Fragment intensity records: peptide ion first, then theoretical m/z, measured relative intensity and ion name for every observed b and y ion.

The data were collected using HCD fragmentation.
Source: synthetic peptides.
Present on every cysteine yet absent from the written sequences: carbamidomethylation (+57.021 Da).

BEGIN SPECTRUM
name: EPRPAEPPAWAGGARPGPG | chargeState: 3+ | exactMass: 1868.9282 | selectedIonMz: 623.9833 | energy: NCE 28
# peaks
	(173.09, 4%) "y2"
	(227.10, 3%) "b2"
	(327.17, 7%) "y4"
	(334.68, 2%) "y8^2+"
	(370.20, 4%) "y9^2+"
	(383.20, 1%) "b3"
	(389.20, 6%) "b7^2+"
	(437.72, 5%) "b8^2+"
	(463.24, 5%) "y10^2+"
	(473.24, 7%) "b9^2+"
	(483.27, 3%) "y5"
	(547.28, 3%) "y12^2+"
	(551.29, 8%) "b5"
	(554.30, 4%) "y6"
	(566.28, 19%) "b10^2+"
	(595.81, 22%) "y13^2+"
	(601.80, 19%) "b11^2+"
	(611.33, 18%) "y7"
	(630.31, 5%) "b12^2+"
	(658.82, 1%) "b13^2+"
	(668.35, 100%) "y8"
	(680.34, 27%) "b6"
	(739.38, 52%) "y9"
	(772.39, 5%) "b15^2+"
	(777.39, 7%) "b7"
	(925.46, 11%) "y10"
	(945.48, 41%) "b9"
	(996.50, 4%) "y11"
	(1093.55, 4%) "y12"
	(1131.56, 4%) "b10"
END SPECTRUM

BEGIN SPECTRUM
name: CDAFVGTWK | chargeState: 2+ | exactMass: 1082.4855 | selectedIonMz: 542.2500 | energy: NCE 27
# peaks
	(147.11, 14%) "y1"
	(276.06, 86%) "b2"
	(333.19, 25%) "y2"
	(347.10, 87%) "b3"
	(369.20, 1%) "y6^2+"
	(404.72, 1%) "y7^2+"
	(434.24, 9%) "y3"
	(491.26, 82%) "y4"
	(494.17, 22%) "b4"
	(590.33, 76%) "y5"
	(593.24, 7%) "b5"
	(650.26, 2%) "b6"
	(737.40, 70%) "y6"
	(751.31, 2%) "b7"
	(808.44, 100%) "y7"
	(923.46, 30%) "y8"
END SPECTRUM

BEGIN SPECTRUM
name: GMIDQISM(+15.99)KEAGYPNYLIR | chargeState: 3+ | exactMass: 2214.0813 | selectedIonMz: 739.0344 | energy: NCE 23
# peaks
	(175.12, 6%) "y1"
	(189.07, 6%) "b2"
	(302.15, 3%) "b3"
	(388.23, 40%) "y6^2+"
	(469.76, 9%) "y7^2+"
	(510.75, 3%) "b9^2+"
	(545.24, 2%) "b5"
	(575.27, 22%) "b10^2+"
	(610.79, 14%) "b11^2+"
	(639.30, 25%) "b12^2+"
	(658.32, 12%) "b6"
	(678.39, 2%) "y5"
	(720.83, 8%) "b13^2+"
	(775.45, 100%) "y6"
	(779.39, 15%) "y13^2+"
	(835.93, 6%) "y14^2+"
	(899.96, 5%) "y15^2+"
	(938.51, 8%) "y7"
	(957.47, 18%) "y16^2+"
	(995.53, 37%) "y8"
	(1014.02, 3%) "y17^2+"
	(1066.57, 11%) "y9"
	(1149.53, 3%) "b10"
	(1220.56, 3%) "b11"
	(1277.59, 14%) "b12"
	(1440.65, 5%) "b13"
END SPECTRUM